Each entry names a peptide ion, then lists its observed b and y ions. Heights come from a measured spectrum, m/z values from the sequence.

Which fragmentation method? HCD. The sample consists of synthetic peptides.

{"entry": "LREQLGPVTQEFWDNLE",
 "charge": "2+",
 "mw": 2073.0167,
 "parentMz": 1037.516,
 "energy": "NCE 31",
 "mz": [261.145, 270.192, 375.187, 399.235, 490.214, 527.294, 626.338, 640.378, 676.294, 697.399, 893.520, 907.447, 963.989, 994.568, 1122.627, 1251.669, 1398.738, 1584.817, 1699.844],
 "I": [340, 80, 80, 80, 140, 320, 310, 649, 260, 529, 999, 220, 280, 470, 390, 659, 519, 210, 150],
 "annotation": ["y2", "b2", "y3", "b3", "y4", "b4", "b11++", "b5", "y5", "b6", "b8", "b15++", "b16++", "b9", "b10", "b11", "b12", "b13", "b14"]}

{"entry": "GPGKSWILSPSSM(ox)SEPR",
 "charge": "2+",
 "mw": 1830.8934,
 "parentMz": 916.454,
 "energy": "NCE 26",
 "mz": [155.081, 175.119, 212.103, 272.172, 340.198, 401.214, 427.230, 488.246, 613.309, 722.314, 726.393, 809.346, 810.906, 839.477, 887.943, 906.399, 926.509, 993.431, 1106.515, 1219.599, 1344.662, 1405.678, 1492.710, 1560.736, 1677.827],
 "I": [103, 52, 69, 344, 465, 34, 224, 34, 241, 34, 586, 34, 121, 568, 69, 861, 465, 930, 999, 534, 17, 344, 534, 155, 52],
 "annotation": ["b2", "y1", "b3", "y2", "b4", "y3", "b5", "y4", "b6", "y6", "b7", "y7", "y14++", "b8", "y16++", "y8", "b9", "y9", "y10", "y11", "b13", "y12", "y13", "b15", "y15"]}

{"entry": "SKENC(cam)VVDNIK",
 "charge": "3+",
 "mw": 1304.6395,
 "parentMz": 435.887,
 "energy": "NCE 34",
 "mz": [147.113, 216.134, 230.114, 260.197, 294.671, 310.129, 345.177, 374.240, 459.220, 489.267, 588.335, 619.250, 687.404, 718.319],
 "I": [230, 160, 60, 140, 10, 80, 60, 230, 130, 470, 999, 250, 120, 30],
 "annotation": ["y1", "b2", "b4++", "y2", "y5++", "b5++", "b3", "y3", "b4", "y4", "y5", "b5", "y6", "b6"]}

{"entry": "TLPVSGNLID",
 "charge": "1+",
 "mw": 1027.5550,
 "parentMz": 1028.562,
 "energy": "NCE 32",
 "mz": [215.139, 247.129, 312.192, 669.357, 782.441, 814.430],
 "I": [230, 80, 190, 190, 470, 999],
 "annotation": ["b2", "y2", "b3", "b7", "b8", "y8"]}

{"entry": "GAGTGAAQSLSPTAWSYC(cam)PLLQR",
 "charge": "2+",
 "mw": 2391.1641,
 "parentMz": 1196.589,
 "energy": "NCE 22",
 "mz": [175.119, 287.135, 303.178, 344.156, 415.194, 416.262, 486.231, 529.346, 614.289, 626.398, 701.321, 746.374, 786.429, 814.405, 901.437, 949.492, 953.978, 989.496, 998.490, 1025.015, 1036.524, 1053.526, 1099.538, 1104.049, 1132.560, 1170.575, 1222.604, 1293.641, 1356.654, 1394.688, 1443.686, 1491.741, 1578.773, 1606.750, 1691.857, 1766.780, 1778.889, 1906.948, 1976.917, 1977.985],
 "I": [190, 20, 240, 10, 50, 130, 100, 20, 200, 500, 130, 10, 370, 350, 490, 140, 50, 80, 20, 40, 559, 60, 70, 40, 190, 180, 410, 140, 180, 30, 50, 999, 669, 70, 130, 110, 230, 90, 30, 60],
 "annotation": ["y1", "b4", "y2", "b5", "b6", "y3", "b7", "y4", "b8", "y5", "b9", "y12++", "y6", "b10", "b11", "y7", "y16++", "y17++", "b12", "y18++", "y8", "y19++", "b13", "y20++", "y21++", "b14", "y9", "y10", "b15", "y11", "b16", "y12", "y13", "b17", "y14", "b18", "y15", "y16", "b20", "y17"]}

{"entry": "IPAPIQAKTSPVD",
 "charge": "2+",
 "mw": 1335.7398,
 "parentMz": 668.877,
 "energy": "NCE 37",
 "mz": [134.045, 211.144, 233.113, 282.181, 330.166, 379.234, 417.198, 423.222, 479.764, 492.318, 518.246, 528.290, 563.809, 612.335, 620.377, 646.341, 691.414, 717.378, 819.509, 845.436, 958.520, 1007.588, 1055.573, 1126.610, 1223.663],
 "I": [40, 999, 50, 270, 450, 120, 90, 10, 20, 20, 10, 410, 60, 70, 30, 190, 40, 240, 20, 230, 90, 20, 200, 80, 30],
 "annotation": ["y1", "b2", "y2", "b3", "y3", "b4", "y4", "y8++", "y9++", "b5", "y5", "y10++", "y11++", "y12++", "b6", "y6", "b7", "y7", "b8", "y8", "y9", "b10", "y10", "y11", "y12"]}

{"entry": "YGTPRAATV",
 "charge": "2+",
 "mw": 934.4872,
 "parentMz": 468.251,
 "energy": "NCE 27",
 "mz": [118.086, 219.134, 221.092, 307.685, 322.140, 358.208, 359.188, 409.711, 517.309, 575.294, 614.362, 646.331, 715.410, 717.368, 772.431, 818.416],
 "I": [240, 230, 390, 70, 200, 60, 10, 40, 40, 10, 999, 30, 280, 230, 609, 280],
 "annotation": ["y1", "y2", "b2", "y6++", "b3", "y7++", "b7++", "b8++", "y5", "b5", "y6", "b6", "y7", "b7", "y8", "b8"]}

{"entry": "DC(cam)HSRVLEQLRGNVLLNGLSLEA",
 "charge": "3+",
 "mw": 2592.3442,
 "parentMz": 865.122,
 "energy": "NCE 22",
 "mz": [219.098, 332.182, 419.214, 563.259, 589.319, 697.852, 703.362, 783.384, 816.446, 832.918, 889.460, 929.530, 946.002, 1003.023, 1031.534, 1088.076, 1131.592, 1188.134],
 "I": [325, 232, 232, 35, 58, 70, 116, 58, 105, 372, 488, 46, 685, 349, 500, 999, 616, 441],
 "annotation": ["y2", "y3", "y4", "b9++", "y6", "b11++", "y7", "b13++", "y8", "b14++", "b15++", "y9", "b16++", "b17++", "b18++", "b19++", "b20++", "b21++"]}

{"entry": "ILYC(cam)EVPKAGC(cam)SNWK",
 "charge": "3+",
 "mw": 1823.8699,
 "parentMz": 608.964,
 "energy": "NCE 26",
 "mz": [147.113, 227.175, 333.192, 390.239, 524.256, 573.790, 638.311, 718.326, 751.319, 799.858, 822.356, 856.400, 950.451, 1047.504, 1146.572],
 "I": [10, 150, 10, 10, 80, 40, 80, 230, 20, 999, 30, 290, 10, 170, 20],
 "annotation": ["y1", "b2", "y2", "b3", "y9++", "y10++", "y11++", "y12++", "y6", "y13++", "y7", "y14++", "y8", "y9", "y10"]}

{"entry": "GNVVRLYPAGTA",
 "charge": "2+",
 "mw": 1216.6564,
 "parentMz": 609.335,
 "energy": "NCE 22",
 "mz": [136.074, 172.072, 191.103, 248.124, 271.140, 370.208, 401.732, 416.214, 450.259, 485.777, 514.288, 523.803, 526.310, 564.812, 579.277, 639.394, 692.361, 802.457, 848.462, 899.510, 947.531, 970.547, 1027.568, 1046.599],
 "I": [20, 70, 210, 140, 90, 30, 20, 969, 70, 50, 150, 10, 60, 679, 130, 140, 20, 999, 60, 20, 80, 270, 210, 20],
 "annotation": ["imm. Y", "b2", "y2", "y3", "b3", "b4", "b7++", "y5", "b8++", "b9++", "b10++", "y10++", "b5", "b11++", "y6", "b6", "y7", "b7", "y8", "b8", "y9", "b9", "b10", "y10"]}

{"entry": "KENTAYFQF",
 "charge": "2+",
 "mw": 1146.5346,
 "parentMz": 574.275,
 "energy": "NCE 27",
 "mz": [166.086, 237.121, 294.145, 354.172, 372.188, 427.706, 441.213, 473.235, 544.273, 604.277, 707.336, 854.404, 982.463],
 "I": [509, 20, 160, 40, 30, 50, 50, 30, 260, 20, 999, 500, 330],
 "annotation": ["y1", "b4++", "y2", "b6++", "b3", "b7++", "y3", "b4", "b5", "y4", "b6", "b7", "b8"]}